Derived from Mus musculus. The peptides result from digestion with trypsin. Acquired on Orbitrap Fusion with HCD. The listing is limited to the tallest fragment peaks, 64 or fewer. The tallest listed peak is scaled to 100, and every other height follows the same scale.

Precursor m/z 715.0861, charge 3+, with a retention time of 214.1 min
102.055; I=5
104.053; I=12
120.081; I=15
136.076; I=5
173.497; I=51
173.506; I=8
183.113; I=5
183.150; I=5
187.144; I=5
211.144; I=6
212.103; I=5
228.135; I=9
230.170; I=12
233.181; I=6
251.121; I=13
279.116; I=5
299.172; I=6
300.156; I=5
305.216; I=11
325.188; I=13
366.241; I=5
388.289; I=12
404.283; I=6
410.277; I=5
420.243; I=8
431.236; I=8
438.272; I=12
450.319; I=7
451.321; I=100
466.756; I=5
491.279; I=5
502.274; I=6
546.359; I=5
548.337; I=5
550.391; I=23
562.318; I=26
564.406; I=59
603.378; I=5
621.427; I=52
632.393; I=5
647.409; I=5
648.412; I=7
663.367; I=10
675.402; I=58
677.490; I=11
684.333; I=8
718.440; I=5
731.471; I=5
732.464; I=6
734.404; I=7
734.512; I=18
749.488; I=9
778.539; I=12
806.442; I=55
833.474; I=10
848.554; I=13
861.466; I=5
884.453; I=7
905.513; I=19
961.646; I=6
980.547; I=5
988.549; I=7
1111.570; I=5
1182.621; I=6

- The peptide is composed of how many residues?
  Length: 14 residues.

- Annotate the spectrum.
  - 451.321: y1
- 550.391: y2
- 621.427: y3
- 749.488: y4
- 848.554: y5
- 961.646: y6
- 603.378: y11^3
- 279.116: b2
- 1111.570: b7
- 1182.621: b8
- 731.471: y4-H2O
- 732.464: y4-NH3
- 251.121: a2
- 299.172: int(VQA)
- 300.156: int(DAI)
- 663.367: int(DK(+304.21)D)
- 718.440: int(GIDK(+304.21))
- 734.404: int(DK(+304.21)DA)
- 104.053: M immonium
- 120.081: F immonium
- 305.216: intact tag

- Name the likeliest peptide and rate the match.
  MFGIDK(+304.21)DAIVQAVK(+304.21)
Reliability: firm, 99%
Lower-ranked matches: none in contention